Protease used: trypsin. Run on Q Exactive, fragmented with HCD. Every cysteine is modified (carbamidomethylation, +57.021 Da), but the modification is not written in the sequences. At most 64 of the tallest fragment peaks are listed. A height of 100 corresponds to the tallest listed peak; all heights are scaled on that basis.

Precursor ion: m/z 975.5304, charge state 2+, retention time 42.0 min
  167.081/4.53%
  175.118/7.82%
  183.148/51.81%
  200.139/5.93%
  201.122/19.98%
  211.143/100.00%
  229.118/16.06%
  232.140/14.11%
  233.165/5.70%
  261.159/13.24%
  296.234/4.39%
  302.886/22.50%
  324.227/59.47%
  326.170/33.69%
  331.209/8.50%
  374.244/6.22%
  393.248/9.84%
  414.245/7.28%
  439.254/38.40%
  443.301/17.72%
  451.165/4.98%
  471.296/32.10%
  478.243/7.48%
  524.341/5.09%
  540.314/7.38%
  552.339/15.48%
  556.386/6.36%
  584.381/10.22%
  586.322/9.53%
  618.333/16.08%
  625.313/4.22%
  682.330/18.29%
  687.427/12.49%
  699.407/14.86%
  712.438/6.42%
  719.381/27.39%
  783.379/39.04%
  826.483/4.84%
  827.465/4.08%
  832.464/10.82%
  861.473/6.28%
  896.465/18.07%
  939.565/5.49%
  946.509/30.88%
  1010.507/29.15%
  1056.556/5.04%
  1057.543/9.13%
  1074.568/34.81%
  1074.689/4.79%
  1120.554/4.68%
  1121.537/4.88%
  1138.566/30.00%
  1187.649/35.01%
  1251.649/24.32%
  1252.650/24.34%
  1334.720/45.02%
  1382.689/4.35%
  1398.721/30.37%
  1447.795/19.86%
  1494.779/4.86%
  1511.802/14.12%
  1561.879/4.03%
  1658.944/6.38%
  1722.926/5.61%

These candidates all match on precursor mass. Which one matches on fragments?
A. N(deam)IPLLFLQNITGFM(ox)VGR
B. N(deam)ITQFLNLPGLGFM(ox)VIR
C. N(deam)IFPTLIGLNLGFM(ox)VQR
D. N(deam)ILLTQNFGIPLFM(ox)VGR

A

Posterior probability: 0.98
Interpreted peaks: 175.118 [y_1] | 201.122 [a_2] | 229.118 [b_2] | 232.140 [y_2] | 324.227 [internal IPL] | 326.170 [b_3] | 331.209 [y_3] | 374.244 [internal LLF] | 414.245 [y_4-CH4SO] | 439.254 [b_4] | 471.296 [internal PLLF] | 478.243 [y_4] | 524.341 [a_5] | 552.339 [b_5] | 584.381 [internal PLLFL] | 618.333 [y_6-CH4SO] | 625.313 [y_5] | 682.330 [y_6] | 699.407 [b_6] | 712.438 [internal PLLFLQ] | 719.381 [y_7-CH4SO] | 783.379 [y_7] | 832.464 [y_8-CH4SO] | 861.473 [y_15++] | 896.465 [y_8] | 946.509 [y_9-CH4SO] | 1010.507 [y_9] | 1074.568 [y_10-CH4SO] | 1120.554 [y_10-H2O] | 1121.537 [y_10-NH3] | 1138.566 [y_10] | 1187.649 [y_11-CH4SO] | 1251.649 [y_11] | 1252.650 [y_11 13C] | 1334.720 [y_12-CH4SO] | 1398.721 [y_12] | 1447.795 [y_13-CH4SO] | 1494.779 [y_13-NH3] | 1511.802 [y_13]